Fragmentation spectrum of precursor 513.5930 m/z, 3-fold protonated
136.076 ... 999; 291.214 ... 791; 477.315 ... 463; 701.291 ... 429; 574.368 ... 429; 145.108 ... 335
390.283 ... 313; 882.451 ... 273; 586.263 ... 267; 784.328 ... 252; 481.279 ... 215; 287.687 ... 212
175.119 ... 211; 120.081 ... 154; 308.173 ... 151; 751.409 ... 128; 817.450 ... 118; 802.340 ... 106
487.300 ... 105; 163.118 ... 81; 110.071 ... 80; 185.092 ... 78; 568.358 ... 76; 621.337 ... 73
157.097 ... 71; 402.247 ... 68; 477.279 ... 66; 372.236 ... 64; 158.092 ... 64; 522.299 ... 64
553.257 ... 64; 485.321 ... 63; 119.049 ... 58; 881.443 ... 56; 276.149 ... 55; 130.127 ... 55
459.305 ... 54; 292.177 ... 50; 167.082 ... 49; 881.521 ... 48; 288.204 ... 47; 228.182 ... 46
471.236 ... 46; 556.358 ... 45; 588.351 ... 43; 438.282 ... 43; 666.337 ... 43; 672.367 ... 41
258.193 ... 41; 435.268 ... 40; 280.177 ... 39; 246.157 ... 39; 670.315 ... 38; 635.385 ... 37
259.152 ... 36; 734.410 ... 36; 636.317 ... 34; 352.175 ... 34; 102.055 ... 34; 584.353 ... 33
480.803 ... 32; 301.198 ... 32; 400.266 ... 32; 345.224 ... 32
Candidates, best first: {"(+144.10)-YYDDTYPSVK(+144.10)": "99%"}
Modifications: an iTRAQ 4-plex tag on the N-terminus and an iTRAQ 4-plex tag on K10
Formula: C66[13C]6H103N13[15N]2O22
Precursor error: +1.8 ppm
Matched intensity: 62%
Bond coverage: 9 of 9
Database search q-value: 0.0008
Source protein: Coatomer subunit zeta-1 (Copz1, P61924)
Position in protein: 30-39
Protein's organism: Mus musculus
Measured neutral mass: 1537.757 Da
Annotation: 136.076 (Y immonium) | 291.214 (y1+) | 477.315 (y3+) | 701.291 (b4+) | 574.368 (y4+) | 145.108 (intact tag) | 390.283 (y2+) | 586.263 (b3+) | 784.328 (b5-H2O+) | 287.687 (y4++) | 308.173 (b1+) | 802.340 (b5+) | 185.092 (internal PS) | 157.097 (internal PS-CO) | 459.305 (y3-H2O+) | 167.082 (internal PS-H2O) | 471.236 (b2+) | 556.358 (y4-H2O+) | 280.177 (a1+)

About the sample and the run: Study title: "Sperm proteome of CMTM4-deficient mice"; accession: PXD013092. Taxonomy: Mus musculus. Recorded for this sample: material: sperm; itraq mix: Cmtm4 knockout and wild type. Digest: trypsin. MS used: Q Exactive.